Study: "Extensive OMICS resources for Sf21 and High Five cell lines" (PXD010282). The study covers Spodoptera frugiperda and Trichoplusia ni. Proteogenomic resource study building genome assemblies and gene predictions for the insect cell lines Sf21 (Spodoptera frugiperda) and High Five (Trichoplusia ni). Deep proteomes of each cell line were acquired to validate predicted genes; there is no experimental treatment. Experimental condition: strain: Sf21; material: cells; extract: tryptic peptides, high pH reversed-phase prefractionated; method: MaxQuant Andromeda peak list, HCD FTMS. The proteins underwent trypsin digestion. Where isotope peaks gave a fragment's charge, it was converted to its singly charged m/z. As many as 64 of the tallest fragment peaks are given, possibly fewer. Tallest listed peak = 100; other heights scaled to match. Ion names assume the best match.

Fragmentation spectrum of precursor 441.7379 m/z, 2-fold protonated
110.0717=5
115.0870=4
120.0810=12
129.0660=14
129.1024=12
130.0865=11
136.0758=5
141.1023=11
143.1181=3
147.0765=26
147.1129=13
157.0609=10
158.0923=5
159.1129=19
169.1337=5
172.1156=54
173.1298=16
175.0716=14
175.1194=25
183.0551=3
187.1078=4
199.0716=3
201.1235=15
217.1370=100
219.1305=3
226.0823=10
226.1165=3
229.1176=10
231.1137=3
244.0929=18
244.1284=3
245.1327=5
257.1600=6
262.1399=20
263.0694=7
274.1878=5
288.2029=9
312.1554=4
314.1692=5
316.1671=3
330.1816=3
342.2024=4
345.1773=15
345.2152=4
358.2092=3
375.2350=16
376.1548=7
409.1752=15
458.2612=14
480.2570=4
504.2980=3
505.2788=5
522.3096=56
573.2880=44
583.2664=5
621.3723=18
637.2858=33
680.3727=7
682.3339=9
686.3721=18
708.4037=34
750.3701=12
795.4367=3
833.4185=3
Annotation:
- 120.0810: immonium F
- 147.0765: a2+
- 157.0609: b2-H2O+
- 158.0923: y1-NH3+
- 175.0716: b2+
- 175.1194: y1+
- 244.0929: b3-H2O+
- 257.1600: y2-NH3+
- 274.1878: y2+
- 358.2092: y3-NH3+
- 375.2350: y3+
- 504.2980: y4-H2O+
- 505.2788: y4-NH3+
- 522.3096: y4+
- 621.3723: y5+
- 708.4037: y6+
- 795.4367: y7+
Assignment: SSSVFTVR
Reliability: secure, 99%
Other contenders: none found
Modifications: none
Mass error: +0.6 ppm
Matched intensity: 31%
Cleavages seen: 7 of 7
Residues the ladder does not order: none